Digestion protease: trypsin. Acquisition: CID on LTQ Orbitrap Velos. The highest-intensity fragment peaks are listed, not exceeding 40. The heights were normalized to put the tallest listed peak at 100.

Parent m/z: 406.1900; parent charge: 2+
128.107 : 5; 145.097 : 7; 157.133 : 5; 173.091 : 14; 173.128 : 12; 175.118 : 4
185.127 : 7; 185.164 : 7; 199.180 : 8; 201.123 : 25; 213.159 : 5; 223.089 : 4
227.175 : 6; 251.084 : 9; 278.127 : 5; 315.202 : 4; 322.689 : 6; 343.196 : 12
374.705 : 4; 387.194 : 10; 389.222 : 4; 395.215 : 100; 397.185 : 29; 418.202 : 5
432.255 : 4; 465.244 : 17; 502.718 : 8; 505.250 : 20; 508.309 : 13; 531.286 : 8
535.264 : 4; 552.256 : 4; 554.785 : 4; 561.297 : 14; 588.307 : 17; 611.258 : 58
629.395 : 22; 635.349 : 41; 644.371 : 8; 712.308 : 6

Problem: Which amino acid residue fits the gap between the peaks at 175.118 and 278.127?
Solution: The interval measures 103.009 and matches cysteine (C), residue mass 103.009.

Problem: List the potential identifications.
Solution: VTGFECR
Confidence: 0.95

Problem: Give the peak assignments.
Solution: 173.128 is a2; 175.118 is y1; 201.123 is b2; 278.127 is y2; 397.185 is precursor-H2O^2+; 611.258 is y5; 712.308 is y6